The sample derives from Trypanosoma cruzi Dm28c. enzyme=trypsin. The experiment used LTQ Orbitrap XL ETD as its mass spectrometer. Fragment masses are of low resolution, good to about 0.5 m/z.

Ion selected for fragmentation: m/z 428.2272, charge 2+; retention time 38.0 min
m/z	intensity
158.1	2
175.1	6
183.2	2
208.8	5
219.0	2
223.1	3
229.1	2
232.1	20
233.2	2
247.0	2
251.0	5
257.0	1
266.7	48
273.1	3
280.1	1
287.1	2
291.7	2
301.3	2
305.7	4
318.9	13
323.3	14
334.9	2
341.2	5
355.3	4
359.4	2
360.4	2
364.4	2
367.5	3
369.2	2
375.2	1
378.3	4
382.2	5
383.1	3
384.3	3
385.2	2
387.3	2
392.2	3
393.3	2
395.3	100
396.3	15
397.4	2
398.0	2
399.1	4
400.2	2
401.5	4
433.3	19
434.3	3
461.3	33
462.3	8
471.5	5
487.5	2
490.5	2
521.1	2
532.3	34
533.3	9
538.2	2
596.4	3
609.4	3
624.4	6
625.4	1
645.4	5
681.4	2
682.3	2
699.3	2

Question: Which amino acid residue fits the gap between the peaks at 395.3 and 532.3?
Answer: That is a gap of 137.0, so it matches histidine (H) (residue mass 137.1).

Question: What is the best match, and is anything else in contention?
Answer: [-17.0265]-QVLHYGR [secure]

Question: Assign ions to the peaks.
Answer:
175.1 → y1
232.1 → y2
395.3 → y3
532.3 → y4
266.7 → y4^2
645.4 → y5
323.3 → y5^2
461.3 → b4
624.4 → b5
158.1 → y1-NH3
433.3 → a4
596.4 → a5
396.3 → y3 13C
462.3 → b4 13C
533.3 → y4 13C
625.4 → b5 13C

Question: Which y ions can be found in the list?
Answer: y1, y2, y3, y4 and y5.